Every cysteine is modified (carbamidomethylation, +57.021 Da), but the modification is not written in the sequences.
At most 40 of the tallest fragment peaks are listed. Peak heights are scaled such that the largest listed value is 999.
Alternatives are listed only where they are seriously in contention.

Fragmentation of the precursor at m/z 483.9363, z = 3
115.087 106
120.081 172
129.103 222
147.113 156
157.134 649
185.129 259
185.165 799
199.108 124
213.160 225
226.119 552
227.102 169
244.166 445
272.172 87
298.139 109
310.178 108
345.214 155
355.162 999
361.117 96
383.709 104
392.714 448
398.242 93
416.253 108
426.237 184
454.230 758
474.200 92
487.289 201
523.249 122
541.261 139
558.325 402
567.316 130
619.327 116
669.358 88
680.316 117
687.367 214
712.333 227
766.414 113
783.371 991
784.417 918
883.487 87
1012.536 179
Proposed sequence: VIPQEVPEAAATPK (prob. 99%)
Modified residues: none
Molecular formula: C65H108N16O21
Mass error: -0.3 ppm
Bond coverage: 11 of 13
Order not shown by the fragments: V1-I2, P3-Q4
Peak annotations: 147.11: y1 | 244.17: y2 | 345.21: y3 | 416.25: y4 | 487.29: y5 | 558.33: y6 | 687.37: y7 | 784.42: y8 | 392.71: y8^2+ | 883.49: y9 | 1012.54: y10 | 619.33: y12^2+ | 213.16: b2 | 567.32: b5 | 129.10: y1-H2O | 398.24: y4-H2O | 669.36: y7-H2O | 766.41: y8-H2O | 383.71: y8-H2O^2+ | 185.17: a2 | 199.11: int TP | 226.12: int PQ | 227.10: int PE | 298.14: int PEA | 355.16: int PQE | 454.23: int PQEV | 541.26: int PEAAAT

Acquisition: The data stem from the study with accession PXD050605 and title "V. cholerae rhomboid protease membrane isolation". The sample was prepared from Vibrio cholerae O1 biovar El Tor str. N16961. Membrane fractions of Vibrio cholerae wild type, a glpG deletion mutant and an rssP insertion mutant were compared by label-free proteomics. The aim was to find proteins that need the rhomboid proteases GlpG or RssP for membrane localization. Recorded for this sample: strain: N16961; material: membrane fraction; fraction: gel band 10. Proteins were digested with trypsin. Spectra were acquired on Orbitrap Fusion Lumos.